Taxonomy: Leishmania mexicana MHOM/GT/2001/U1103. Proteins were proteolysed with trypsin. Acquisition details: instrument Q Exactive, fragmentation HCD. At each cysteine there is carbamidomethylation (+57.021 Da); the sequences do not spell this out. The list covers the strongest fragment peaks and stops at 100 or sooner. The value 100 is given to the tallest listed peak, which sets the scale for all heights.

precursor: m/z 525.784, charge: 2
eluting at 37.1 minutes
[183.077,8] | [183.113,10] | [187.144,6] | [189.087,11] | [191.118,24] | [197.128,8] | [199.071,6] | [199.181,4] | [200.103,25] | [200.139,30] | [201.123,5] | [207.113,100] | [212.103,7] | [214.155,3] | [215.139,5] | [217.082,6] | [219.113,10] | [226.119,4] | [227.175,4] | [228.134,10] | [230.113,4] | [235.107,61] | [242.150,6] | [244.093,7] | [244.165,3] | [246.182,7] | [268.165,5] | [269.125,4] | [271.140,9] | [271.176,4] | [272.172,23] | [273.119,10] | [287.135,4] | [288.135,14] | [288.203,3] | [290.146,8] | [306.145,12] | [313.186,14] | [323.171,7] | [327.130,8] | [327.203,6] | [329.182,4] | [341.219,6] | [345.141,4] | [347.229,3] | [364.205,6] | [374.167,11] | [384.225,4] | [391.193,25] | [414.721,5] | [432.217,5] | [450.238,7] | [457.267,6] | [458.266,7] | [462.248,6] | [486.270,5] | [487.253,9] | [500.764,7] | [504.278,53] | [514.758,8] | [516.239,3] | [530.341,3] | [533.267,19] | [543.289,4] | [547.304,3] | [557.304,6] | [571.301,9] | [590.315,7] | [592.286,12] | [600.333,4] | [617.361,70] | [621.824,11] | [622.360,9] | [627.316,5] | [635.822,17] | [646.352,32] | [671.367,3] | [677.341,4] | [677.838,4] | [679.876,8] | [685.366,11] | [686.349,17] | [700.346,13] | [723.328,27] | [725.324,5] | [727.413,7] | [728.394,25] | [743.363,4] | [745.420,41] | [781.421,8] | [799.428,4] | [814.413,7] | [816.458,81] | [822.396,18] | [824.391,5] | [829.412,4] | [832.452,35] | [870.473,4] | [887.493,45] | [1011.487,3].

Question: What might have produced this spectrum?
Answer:
1) AFSVITQER (prob. 99%)

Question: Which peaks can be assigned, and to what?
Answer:
  191.118 a2
  219.113 b2
  287.135 y2-17
  288.135 b3-18
  306.145 b3
  364.205 y6-18^2+
  432.217 y3
  516.239 y4-17
  533.267 y4
  646.352 y5
  727.413 y6-18
  728.394 y6-17
  745.420 y6
  832.452 y7